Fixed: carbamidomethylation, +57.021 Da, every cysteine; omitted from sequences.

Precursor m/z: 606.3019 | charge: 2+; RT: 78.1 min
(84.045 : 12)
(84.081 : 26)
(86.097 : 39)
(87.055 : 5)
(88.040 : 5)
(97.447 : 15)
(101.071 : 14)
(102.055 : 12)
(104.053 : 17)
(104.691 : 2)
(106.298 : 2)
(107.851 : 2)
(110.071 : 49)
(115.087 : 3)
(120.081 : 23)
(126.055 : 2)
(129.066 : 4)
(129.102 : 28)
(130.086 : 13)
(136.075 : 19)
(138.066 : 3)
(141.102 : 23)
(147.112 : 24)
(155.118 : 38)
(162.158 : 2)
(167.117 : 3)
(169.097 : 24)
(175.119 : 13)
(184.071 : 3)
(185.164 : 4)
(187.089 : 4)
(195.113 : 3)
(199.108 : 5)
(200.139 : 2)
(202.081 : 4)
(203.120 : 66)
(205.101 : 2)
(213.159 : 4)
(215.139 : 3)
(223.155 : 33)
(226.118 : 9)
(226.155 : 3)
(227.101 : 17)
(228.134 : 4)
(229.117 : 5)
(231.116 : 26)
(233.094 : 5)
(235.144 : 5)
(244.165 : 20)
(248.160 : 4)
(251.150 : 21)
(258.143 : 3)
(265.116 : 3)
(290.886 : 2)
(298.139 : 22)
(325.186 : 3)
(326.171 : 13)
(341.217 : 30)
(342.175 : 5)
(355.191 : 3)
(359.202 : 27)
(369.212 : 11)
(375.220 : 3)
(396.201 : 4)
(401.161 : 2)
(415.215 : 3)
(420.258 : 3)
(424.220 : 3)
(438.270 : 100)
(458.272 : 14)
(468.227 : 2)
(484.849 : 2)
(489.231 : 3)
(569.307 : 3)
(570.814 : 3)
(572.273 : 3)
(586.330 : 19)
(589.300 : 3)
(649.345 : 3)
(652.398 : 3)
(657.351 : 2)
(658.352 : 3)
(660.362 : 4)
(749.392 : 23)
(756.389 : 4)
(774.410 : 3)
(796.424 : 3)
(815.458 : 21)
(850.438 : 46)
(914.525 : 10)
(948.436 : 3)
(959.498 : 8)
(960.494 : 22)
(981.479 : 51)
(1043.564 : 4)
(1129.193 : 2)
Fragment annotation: 175.119 [y1], 359.202 [y3], 458.272 [y4], 586.330 [y5], 749.392 [y6], 850.438 [y7], 981.479 [y8], 231.116 [b2], 342.175 [y3-NH3], 569.307 [y5-NH3], 203.120 [a2], 325.186 [int. QVP], 84.045 [immonium Q-NH3], 101.071 [immonium Q], 104.053 [immonium M], 136.075 [immonium Y]
Proposed peptide: VMMTYQVPSR
Certainty: confident
Alternatives: none in contention
Chemical formula: C52H86N14O15S2
Error: +4.5 ppm
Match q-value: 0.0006
Neutral mass: 1210.589 Da
Stretches of unproven order: V1-M2, P8-S9

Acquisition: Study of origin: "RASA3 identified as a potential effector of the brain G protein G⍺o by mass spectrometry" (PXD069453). The specimen is from Mus musculus. Proteolytic enzyme: trypsin. The peptide ions were fragmented by HCD; the mass spectrometer was Q Exactive Plus.